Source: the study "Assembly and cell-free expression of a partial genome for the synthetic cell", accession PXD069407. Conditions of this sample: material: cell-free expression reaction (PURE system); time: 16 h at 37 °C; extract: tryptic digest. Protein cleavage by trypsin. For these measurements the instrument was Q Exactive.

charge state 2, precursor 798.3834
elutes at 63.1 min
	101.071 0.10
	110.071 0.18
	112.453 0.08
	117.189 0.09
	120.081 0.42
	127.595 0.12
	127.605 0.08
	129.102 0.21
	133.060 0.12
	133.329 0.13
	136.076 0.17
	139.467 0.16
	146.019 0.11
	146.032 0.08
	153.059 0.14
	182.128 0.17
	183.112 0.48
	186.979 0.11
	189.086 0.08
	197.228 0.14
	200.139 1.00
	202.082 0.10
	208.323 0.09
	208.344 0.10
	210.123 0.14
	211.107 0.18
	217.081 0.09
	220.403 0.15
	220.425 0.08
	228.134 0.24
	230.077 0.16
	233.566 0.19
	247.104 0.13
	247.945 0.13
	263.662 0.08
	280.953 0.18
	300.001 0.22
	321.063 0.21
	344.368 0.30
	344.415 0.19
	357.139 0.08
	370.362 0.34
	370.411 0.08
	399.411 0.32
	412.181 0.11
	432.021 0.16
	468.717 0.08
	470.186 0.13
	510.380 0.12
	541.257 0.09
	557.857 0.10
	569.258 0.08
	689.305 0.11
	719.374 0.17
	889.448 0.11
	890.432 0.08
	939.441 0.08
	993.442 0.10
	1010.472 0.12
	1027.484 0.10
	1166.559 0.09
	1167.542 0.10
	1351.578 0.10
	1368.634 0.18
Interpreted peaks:
a1: 101.07
immonium H: 110.07
immonium F: 120.08
y1: 133.06
a2: 200.14
b2-H2O: 210.12
b2-NH3: 211.11
b2: 228.13
y2-NH3: 230.08
y2: 247.10
b4-H2O: 412.18
b5-NH3: 470.19
b6-NH3: 569.26
y6: 689.31
b9-H2O: 889.45
b9-NH3: 890.43
y8: 939.44
y9-NH3: 993.44
y9: 1010.47
b10-NH3: 1027.48
y11: 1166.56
y13-NH3: 1351.58
y13: 1368.63
Best candidate: QVSDGVAHIHASFNN
ID confidence: 0.99
Modified residues: none | Elemental formula: C68H102N22O23 | Precursor mass error: +2.1 ppm | Intensity explained: 40% | Cleavages seen: 7 of 14 | Protein: Small ribosomal subunit protein uS11 (rpsK, P0A7S1) | Precursor neutral mass: 1594.752 Da